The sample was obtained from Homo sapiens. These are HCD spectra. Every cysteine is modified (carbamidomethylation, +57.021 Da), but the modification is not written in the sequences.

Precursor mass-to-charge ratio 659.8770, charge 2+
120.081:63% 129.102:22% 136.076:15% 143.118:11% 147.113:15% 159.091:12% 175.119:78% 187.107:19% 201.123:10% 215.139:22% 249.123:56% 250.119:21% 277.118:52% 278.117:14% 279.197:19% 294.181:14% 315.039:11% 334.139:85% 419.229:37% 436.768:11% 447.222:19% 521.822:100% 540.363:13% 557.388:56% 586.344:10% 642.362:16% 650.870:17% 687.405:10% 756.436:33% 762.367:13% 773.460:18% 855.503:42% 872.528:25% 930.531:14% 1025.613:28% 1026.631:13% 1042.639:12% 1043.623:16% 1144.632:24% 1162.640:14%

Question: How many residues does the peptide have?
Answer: Length: 11 residues.

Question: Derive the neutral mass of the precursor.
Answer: A neutral mass of 1317.739 Da follows from (m/z − 1.00728) × 2.

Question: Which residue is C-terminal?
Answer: Arginine [R].

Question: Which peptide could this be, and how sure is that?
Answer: FEGIVTDLIRR
Posterior probability: 99%

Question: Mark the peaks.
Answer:
521.822 y9(2+)
334.139 b3
175.119 y1
120.081 Imm-F
557.388 y4
249.123 a2
277.118 b2
855.503 y7-NH3
419.229 a4
756.436 y6-NH3
1025.613 y9-NH3
872.528 y7
1144.632 b10
447.222 b4
773.460 y6
650.870 precursor-H2O(2+)
540.363 y4-NH3
762.367 b7
1042.639 y9
436.768 y7(2+)
201.123 VT internal
586.344 y10(2+)

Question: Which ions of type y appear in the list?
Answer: y1, y4, y6, y7, y9 and y10.